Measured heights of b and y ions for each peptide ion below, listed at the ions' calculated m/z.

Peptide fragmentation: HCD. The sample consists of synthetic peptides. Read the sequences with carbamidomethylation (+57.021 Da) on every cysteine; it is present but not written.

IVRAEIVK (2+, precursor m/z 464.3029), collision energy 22
147.113	50	y1
213.160	1	b2
246.181	17	y2
341.716	5	b6^2
359.265	9	y3
369.261	2	b3
391.250	3	b7^2
559.345	3	y5
569.341	24	b5
682.425	57	b6
715.446	1	y6
781.493	100	b7

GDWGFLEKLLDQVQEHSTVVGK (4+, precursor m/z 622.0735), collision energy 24
173.056	13	b2
204.134	2	y2
303.203	2	y3
359.135	6	b3
416.156	7	b4
480.588	2	y13^3
492.759	2	y9^2
523.769	2	b9^2
542.293	4	y10^2
560.981	3	y15^3
563.225	4	b5
590.351	2	y6
603.995	11	y16^3
606.323	14	y11^2
641.690	29	y17^3
663.836	35	y12^2
690.713	41	y18^3
709.720	100	y19^3
720.378	15	y13^2
727.410	2	y7
771.746	57	y20^3
776.920	6	y14^2
780.394	1	b21^3
805.352	1	b7
840.968	3	y15^2
856.452	2	y8
905.489	2	y16^2
933.446	2	b8
984.511	1	y9
1046.531	5	b9

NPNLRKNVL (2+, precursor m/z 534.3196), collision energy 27
132.102	3	y1
212.103	8	b2
231.170	5	y2
362.217	3	b6^2
419.238	20	b7^2
428.772	16	y7^2
468.772	51	b8^2
477.298	100	y8^2
595.331	3	b5
629.409	7	y5
723.426	8	b6
742.493	9	y6
837.469	5	b7
856.536	17	y7
953.589	5	y8

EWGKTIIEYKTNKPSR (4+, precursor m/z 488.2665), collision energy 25
175.119	11	y1
180.106	14	y3^2
262.151	3	y2
316.129	2	b2
331.854	17	y8^3
351.698	5	y6^2
359.204	43	y3
374.868	4	y9^3
412.563	23	y10^3
415.746	12	y7^2
450.258	4	y11^3
450.575	4	b11^3
479.256	29	b8^2
497.277	57	y8^2
526.638	5	y13^3
545.646	60	y14^3
561.799	100	y9^2
601.342	4	y5
607.672	14	y15^3
618.341	86	y10^2
702.389	8	y6
725.407	10	y12^2
732.380	12	b12^2

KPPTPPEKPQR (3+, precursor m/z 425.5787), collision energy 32
175.119	5	y1
200.619	5	y3^2
226.155	4	b2
261.158	1	b5^2
264.666	1	y4^2
303.178	2	y2
309.684	1	b6^2
323.208	1	b3
329.188	1	y5^2
374.205	1	b7^2
377.714	15	y6^2
400.230	30	y3
424.255	5	b4
426.240	100	y7^2
476.764	7	y8^2
521.308	1	b5
525.291	10	y9^2
528.325	9	y4
573.817	37	y10^2
657.368	5	y5
747.404	3	b7
754.421	16	y6
851.473	18	y7
875.499	1	b8
952.521	3	y8
1049.574	3	y9

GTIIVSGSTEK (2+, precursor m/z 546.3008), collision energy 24
147.113	2	y1
159.076	3	b2
272.160	21	b3
276.155	1	y2
354.182	1	y7^2
377.203	2	y3
385.245	21	b4
410.724	3	y8^2
464.235	2	y4
467.266	9	y9^2
484.313	9	b5
521.257	18	y5
571.345	3	b6
608.289	58	y6
707.357	100	y7
820.441	68	y8
933.525	10	y9
945.489	1	b10

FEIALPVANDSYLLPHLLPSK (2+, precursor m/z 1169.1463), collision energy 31
147.113	3	y1
234.145	4	y2
277.118	70	b2
331.198	44	y3
390.202	72	b3
444.282	17	y4
461.239	100	b4
557.366	5	y5
574.324	13	b5
671.376	3	b6
694.425	4	y6
748.909	1	y13^2
770.445	1	b7
784.428	3	y14^2
791.477	75	y7
833.962	1	y15^2
841.482	1	b8
882.488	30	y16^2
904.561	12	y8
939.030	7	y17^2
955.525	2	b9
1017.646	7	y9
1052.578	1	b19^2
1070.552	1	b10
1180.709	4	y10
1267.741	10	y11
1382.768	5	y12
1496.811	8	y13
1546.815	1	b14
1567.848	7	y14
1666.916	2	y15
1763.969	29	y16
1877.053	1	y17

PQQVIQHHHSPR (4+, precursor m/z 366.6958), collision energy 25
175.119	10	y1
180.106	3	y3^2
226.119	35	b2
248.635	32	y4^2
257.465	3	y6^3
272.172	31	y2
317.164	35	y5^2
337.846	4	y8^3
354.177	96	b3
359.204	40	y3
385.694	50	y6^2
398.204	3	b10^3
449.723	38	y7^2
453.246	100	b4
484.757	11	b8^2
496.263	46	y4
506.265	46	y8^2
553.286	2	b9^2
555.799	12	y9^2
566.330	8	b5
633.322	36	y5
770.380	4	y6
831.447	3	b7

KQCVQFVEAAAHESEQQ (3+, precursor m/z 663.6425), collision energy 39
147.076	100	y1
209.099	15	b3^2
257.161	11	b2
322.663	14	b5^2
396.197	6	b6^2
417.191	15	b3
445.731	5	b7^2
510.253	6	b8^2
516.260	27	b4
644.318	44	b5
685.338	6	b12^2
749.859	8	b13^2
791.387	35	b6
793.375	7	b14^2
890.455	11	b7
1232.609	7	b11

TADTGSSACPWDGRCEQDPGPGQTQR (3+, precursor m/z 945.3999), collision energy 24
173.092	22	b2
288.119	16	b3
389.167	15	b4
420.720	17	y8^2
446.188	8	b5
533.220	8	b6
686.358	6	y6
691.289	12	b8
793.360	30	y14^2
840.432	69	y8
850.874	28	y15^2
876.341	6	b16^2
940.370	20	b17^2
992.440	100	y17^2
997.884	13	b18^2
1072.455	46	y18^2
1107.974	23	y19^2
1151.490	20	y20^2
1195.006	12	y21^2
1215.987	7	b23^2
1223.517	34	y22^2
1274.040	9	y23^2
1331.554	19	y24^2

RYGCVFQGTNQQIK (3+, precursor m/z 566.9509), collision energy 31
147.113	12	y1
260.197	4	y2
269.116	5	b4^2
318.650	3	b5^2
377.193	4	b3
388.255	4	y3
392.184	1	b6^2
484.724	1	b8^2
516.314	4	y4
537.224	50	b4
630.357	11	y5
636.292	100	b5
656.299	1	b11^2
731.405	9	y6
783.361	36	b6
788.426	61	y7
911.419	9	b7
916.485	14	y8
968.441	3	b8
1063.553	5	y9

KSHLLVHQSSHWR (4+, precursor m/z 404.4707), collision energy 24
175.119	16	y1
249.632	7	y3^2
313.151	29	y7^3
346.174	17	y8^3
353.193	15	b3
361.198	32	y2
373.209	6	b10^3
383.869	7	y9^3
408.248	9	b7^2
466.277	17	b4
467.250	36	y11^3
469.223	71	y7^2
496.260	100	y12^3
498.257	9	y3
518.757	42	y8^2
575.299	32	y9^2
585.289	11	y4
631.841	31	y10^2
672.321	27	y5
678.430	6	b6
800.380	26	y6